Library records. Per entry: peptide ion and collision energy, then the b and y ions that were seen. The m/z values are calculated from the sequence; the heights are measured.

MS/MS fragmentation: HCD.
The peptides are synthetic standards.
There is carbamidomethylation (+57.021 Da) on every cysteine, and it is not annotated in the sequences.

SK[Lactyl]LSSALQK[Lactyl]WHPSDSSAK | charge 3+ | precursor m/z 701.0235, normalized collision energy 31
147.1128 442 y1
153.0946 14 y3^2+
218.1499 110 y2
254.1241 21 y5^2+
288.1554 999 b2
305.1819 223 y3
392.2140 153 y4
488.2715 44 b4
507.2409 41 y5
507.7356 32 y9^2+
544.3033 141 b9^2+
575.3035 57 b5
594.2729 46 y6
646.3406 28 b6
671.8229 87 y11^2+
691.3257 444 y7
728.3650 182 y12^2+
754.3988 37 b12^2+
763.8835 158 y13^2+
807.3995 56 y14^2+
828.3846 243 y8
850.9155 285 y15^2+
898.9443 7 b15^2+
907.4576 223 y16^2+
1014.4639 178 y9
1214.5801 63 y10
1342.6385 110 y11
1455.7227 6 y12
1613.7919 24 y14

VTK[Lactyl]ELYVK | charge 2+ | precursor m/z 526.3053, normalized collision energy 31
147.1128 786 y1
201.1234 629 b2
246.1812 318 y2
326.1892 9 y5^2+
409.2445 383 y3
426.2473 296 y6^2+
476.7711 593 y7^2+
522.3286 201 y4
643.3661 32 b5
651.3712 479 y5
851.4873 999 y6
952.5350 678 y7

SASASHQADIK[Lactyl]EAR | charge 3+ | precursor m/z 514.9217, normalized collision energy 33
159.0764 656 b2
175.1190 139 y1
246.1084 70 b3
246.1561 355 y2
288.1610 65 y4^2+
317.1456 6 b4
335.1512 20 b7^2+
344.7030 49 y5^2+
375.1987 300 y3
501.7644 7 y8^2+
541.2365 15 b6
570.2938 451 y9^2+
575.3148 535 y4
613.8098 276 y10^2+
649.3284 151 y11^2+
669.2951 30 b7
684.8231 119 b13^2+
688.3988 413 y5
692.8444 999 y12^2+
728.3630 156 y13^2+
740.3322 21 b8
803.4258 379 y6
855.3591 151 b9
874.4629 840 y7
968.4432 38 b10
1002.5214 776 y8
1139.5803 79 y9
1226.6124 54 y10

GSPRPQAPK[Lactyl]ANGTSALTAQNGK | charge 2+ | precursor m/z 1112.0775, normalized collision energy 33
147.1128 253 y1
204.1343 358 y2
318.1772 999 y3
398.2146 316 b4
446.2358 509 y4
517.2729 560 y5
618.3206 381 y6
694.3631 536 b7
731.4046 244 y7
1176.6119 343 b11
1492.7502 428 b15
1777.9192 336 b18

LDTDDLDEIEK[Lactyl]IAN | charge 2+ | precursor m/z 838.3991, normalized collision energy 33
133.0608 999 y1
204.0979 912 y2
229.1183 289 b2
317.1819 136 y3
330.1660 635 b3
445.1929 210 b4
517.2980 70 y4
560.2198 510 b5
646.3406 25 y5
673.3039 297 b6
788.3309 280 b7
917.3735 591 b8
1030.4575 374 b9
1159.5001 423 b10
1359.6162 128 b11

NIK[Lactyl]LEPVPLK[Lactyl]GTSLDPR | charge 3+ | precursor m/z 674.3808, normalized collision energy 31
175.1190 605 y1
228.1343 108 b2
272.1717 999 y2
335.6921 12 b5^2+
428.2504 319 b3
433.7527 16 b7^2+
541.3344 89 b4
578.3220 58 y10^2+
587.3148 70 y5
667.3900 6 b11^2+
670.3770 127 b5
676.3826 22 y12^2+
688.3624 3 y6
717.9138 8 b12^2+
745.3839 159 y7
767.4298 42 b6
797.4460 7 y14^2+
866.4982 19 b7
875.4853 41 b15^2+
945.5000 55 y8
963.5510 3 b8
1058.5841 20 y9
1155.6368 46 y10
1351.7579 4 y12

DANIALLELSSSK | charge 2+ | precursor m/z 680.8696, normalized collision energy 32
147.1128 406 y1
187.0713 510 b2
234.1448 196 y2
301.1143 705 b3
321.1768 118 y3
408.2089 181 y4
414.1983 233 b4
485.2354 97 b5
521.2930 181 y5
598.3195 37 b6
650.3356 325 y6
763.4196 301 y7
876.5037 436 y8
947.5408 999 y9
953.5302 17 b9
1040.5623 54 b10
1060.6249 110 y10

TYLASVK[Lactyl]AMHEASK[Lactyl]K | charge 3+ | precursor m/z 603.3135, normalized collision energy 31
147.1128 194 y1
253.1527 5 y4^2+
265.1183 999 b2
347.2289 145 y2
378.2024 219 b3
386.2034 42 y6^2+
434.2609 83 y3
449.2395 25 b4
451.7237 23 y7^2+
505.2980 109 y4
587.3002 308 y9^2+
587.7999 231 b10^2+
634.3406 113 y5
635.3399 46 b6
636.8345 136 y10^2+
652.3212 2 b11^2+
680.3505 458 y11^2+
715.8690 936 y12^2+
771.3995 161 y6
772.4111 734 y13^2+
853.9427 24 y14^2+
902.4400 145 y7
973.4771 292 y8
1173.5933 238 y9
1174.5925 91 b10
1272.6616 50 y10
1359.6937 32 y11
1374.6722 2 b12
1430.7308 2 y12